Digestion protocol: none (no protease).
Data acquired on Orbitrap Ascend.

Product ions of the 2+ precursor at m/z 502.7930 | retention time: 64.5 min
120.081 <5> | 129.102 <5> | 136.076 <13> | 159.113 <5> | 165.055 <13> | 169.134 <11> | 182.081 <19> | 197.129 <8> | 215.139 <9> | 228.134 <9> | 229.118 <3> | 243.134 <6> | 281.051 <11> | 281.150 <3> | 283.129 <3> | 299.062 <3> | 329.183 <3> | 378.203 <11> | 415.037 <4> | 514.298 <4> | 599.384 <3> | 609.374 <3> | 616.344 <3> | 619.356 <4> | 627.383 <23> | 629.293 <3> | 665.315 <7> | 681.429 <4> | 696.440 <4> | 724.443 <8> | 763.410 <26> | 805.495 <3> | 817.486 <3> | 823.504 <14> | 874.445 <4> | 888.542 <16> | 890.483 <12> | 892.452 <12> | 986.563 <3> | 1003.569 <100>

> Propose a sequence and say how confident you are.
GKTVQIPVY
How sure: near certain, 99%

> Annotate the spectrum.
- Y immonium, 136.076
- y1, 182.081
- y2, 281.150
- internal TVQ, 329.183
- y3, 378.203
- b5, 514.298
- a6, 599.384
- b6-H2O, 609.374
- b6, 627.383
- b8-H2O, 805.495
- b8, 823.504

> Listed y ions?
y1, y2 and y3.

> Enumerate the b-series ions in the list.
b5, b6 and b8.

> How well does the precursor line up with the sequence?
With a calculated m/z of 502.7924, the error comes to +1.2 ppm.